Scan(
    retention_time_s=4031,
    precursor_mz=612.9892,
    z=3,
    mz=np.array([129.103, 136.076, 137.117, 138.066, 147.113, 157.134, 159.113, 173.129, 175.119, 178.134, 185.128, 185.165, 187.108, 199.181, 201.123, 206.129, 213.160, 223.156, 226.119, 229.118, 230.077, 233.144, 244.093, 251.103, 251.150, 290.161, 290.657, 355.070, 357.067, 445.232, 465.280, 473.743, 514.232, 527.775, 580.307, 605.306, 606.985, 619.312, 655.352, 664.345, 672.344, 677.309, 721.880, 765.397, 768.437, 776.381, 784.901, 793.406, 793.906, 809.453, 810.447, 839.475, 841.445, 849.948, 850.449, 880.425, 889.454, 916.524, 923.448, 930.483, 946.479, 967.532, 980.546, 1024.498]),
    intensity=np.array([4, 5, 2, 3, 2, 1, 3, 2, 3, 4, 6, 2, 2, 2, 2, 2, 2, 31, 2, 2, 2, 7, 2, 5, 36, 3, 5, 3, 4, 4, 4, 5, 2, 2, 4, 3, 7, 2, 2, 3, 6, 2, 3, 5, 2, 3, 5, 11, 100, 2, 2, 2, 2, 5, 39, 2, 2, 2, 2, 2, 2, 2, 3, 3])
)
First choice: HLGSVSTITFVDDNR(+10)R(+10)
P(correct): 0.99
Chemical formula: C65[13C]12H125N17[15N]8O26
Mass error: +3.5 ppm
Explained intensity: 69%
Backbone bonds with an ion: 8 of 15
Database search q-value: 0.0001
From protein: Pre-mRNA-processing factor 17 (CDC40, Q9VD52)
Protein positions: 414-429
Measured neutral mass: 1835.946 Da
Peak annotations: 185.128 is y1, 465.280 is y3, 233.144 is y3^2, 580.307 is y4, 290.657 is y4^2, 672.344 is y11^2, 721.880 is y12^2, 765.397 is y13^2, 793.906 is y14^2, 850.449 is y15^2, 251.150 is b2, 784.901 is y14-18^2, 841.445 is y15-18^2, 290.161 is b3-18, 664.345 is b7-18, 223.156 is a2, 606.985 is parent-18^3, 159.113 is internal SV-28, 187.108 is internal SV, 230.077 is internal DN

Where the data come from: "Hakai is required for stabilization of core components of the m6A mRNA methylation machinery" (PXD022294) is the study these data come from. This one is from Drosophila melanogaster. The sample: strain: S2R+; material: cells; silac mix: Hakai knockdown (heavy) vs lacZ control knockdown (light), forward. Protease for the digest: trypsin. Peptides were fragmented with HCD and the spectra were recorded on Q Exactive Plus.